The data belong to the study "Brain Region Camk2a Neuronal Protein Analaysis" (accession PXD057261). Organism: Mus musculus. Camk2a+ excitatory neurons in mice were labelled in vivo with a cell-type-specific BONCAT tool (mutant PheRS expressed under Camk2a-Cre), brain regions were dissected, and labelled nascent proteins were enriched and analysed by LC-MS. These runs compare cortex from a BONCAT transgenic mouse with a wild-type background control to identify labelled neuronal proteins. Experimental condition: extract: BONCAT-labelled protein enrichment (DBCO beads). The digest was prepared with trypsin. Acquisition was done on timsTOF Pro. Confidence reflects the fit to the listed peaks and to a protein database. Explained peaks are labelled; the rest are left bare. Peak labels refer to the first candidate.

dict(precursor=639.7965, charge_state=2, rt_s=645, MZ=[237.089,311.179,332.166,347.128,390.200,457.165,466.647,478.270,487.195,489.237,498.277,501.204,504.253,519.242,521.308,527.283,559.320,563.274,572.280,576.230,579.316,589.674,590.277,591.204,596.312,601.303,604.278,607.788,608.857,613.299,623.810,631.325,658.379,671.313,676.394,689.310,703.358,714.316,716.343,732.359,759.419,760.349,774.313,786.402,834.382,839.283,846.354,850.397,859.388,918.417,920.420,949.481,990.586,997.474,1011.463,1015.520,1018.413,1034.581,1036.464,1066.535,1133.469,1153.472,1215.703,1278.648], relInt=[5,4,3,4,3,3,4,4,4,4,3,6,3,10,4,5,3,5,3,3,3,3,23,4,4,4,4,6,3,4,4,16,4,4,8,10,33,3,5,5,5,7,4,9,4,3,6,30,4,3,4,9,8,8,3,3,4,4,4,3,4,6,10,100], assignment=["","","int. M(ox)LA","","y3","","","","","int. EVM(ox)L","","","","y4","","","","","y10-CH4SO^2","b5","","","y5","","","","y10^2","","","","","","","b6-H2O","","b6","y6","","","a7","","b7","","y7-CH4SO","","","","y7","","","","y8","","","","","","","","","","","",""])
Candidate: AEEVM(ox)LAEENK
Probability: 99%
Modifications: oxidation on M5; Elemental formula: C52H87N13O22S; Precursor error: -1.9 ppm; Bond coverage: 7 of 10